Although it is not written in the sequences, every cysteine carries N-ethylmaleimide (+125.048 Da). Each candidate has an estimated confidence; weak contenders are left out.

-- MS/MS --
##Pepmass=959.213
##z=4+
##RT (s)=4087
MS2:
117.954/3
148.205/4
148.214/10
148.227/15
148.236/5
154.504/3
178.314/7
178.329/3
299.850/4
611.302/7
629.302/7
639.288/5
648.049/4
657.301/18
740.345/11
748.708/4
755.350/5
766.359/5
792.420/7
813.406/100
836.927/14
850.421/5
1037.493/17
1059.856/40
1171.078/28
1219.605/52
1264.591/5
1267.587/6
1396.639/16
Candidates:
1. EHYNLPPSSIEEPPGLGSAADHFRPDLDGSATSTIR (confidence 0.60)
2. something unlisted (confidence 0.40)
Observed mass: 3832.823 Da
Matched peaks: 792.420 (y8), 836.927 (y15 2+), 1037.493 (y20 2+), 748.708 (y22 3+), 1171.078 (y23 2+), 1219.605 (y24 2+), 813.406 (y24 3+), 1059.856 (y31 3+), 657.301 (b5), 1267.587 (b11), 1396.639 (b12), 639.288 (b5-H2O), 629.302 (a5), 611.302 (int(PPSSIE))

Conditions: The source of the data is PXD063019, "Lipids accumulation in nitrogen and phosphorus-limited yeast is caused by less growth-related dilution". The study covers Yarrowia lipolytica and Rhodotorula toruloides. Sample details: strain: IFO0880; material: cells; method: label-free data-dependent acquisition, Orbitrap Fusion Lumos. Proteolytic enzyme: trypsin. Fragmentation was carried out by HCD.